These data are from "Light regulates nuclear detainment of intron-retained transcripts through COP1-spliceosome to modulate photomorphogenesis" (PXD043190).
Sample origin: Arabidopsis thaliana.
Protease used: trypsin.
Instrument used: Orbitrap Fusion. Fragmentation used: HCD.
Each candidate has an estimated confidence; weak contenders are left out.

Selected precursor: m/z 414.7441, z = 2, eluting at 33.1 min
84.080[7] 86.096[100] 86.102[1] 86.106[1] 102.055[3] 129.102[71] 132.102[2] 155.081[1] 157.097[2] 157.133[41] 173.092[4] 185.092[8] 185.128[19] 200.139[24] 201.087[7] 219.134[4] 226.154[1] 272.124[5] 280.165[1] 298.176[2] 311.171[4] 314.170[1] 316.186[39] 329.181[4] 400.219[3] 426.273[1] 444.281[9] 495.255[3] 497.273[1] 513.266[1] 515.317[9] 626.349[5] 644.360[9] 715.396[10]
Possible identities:
1. LAEAKPSL (prob. 99%)
Mods: none
Theoretical neutral mass: 827.4753 Da
Error: -2.0 ppm
Intensity explained: 80%
Protein: DEAD-box ATP-dependent RNA helicase 35 (RH35, Q9LU46)
Position in protein: 47-54
Measured neutral mass: 827.474 Da
Residues the ladder does not order: none
Peak assignments: 84.080 -> imm(K-NH3) | 86.096 -> imm(L/I) | 102.055 -> imm(E) | 132.102 -> y(1) | 157.097 -> int. PS-CO | 157.133 -> a(2) | 173.092 -> int. AE-CO | 185.092 -> int. PS | 185.128 -> b(2) | 200.139 -> int. AK | 201.087 -> int. AE | 219.134 -> y(2) | 226.154 -> int. KP | 272.124 -> int. AEA | 298.176 -> y(3)-H2O | 311.171 -> int. EAK-H2O | 314.170 -> b(3) | 316.186 -> y(3) | 329.181 -> int. EAK | 400.219 -> int. AEAK | 426.273 -> y(4)-H2O | 444.281 -> y(4) | 515.317 -> y(5) | 626.349 -> y(6)-H2O | 644.360 -> y(6) | 715.396 -> y(7)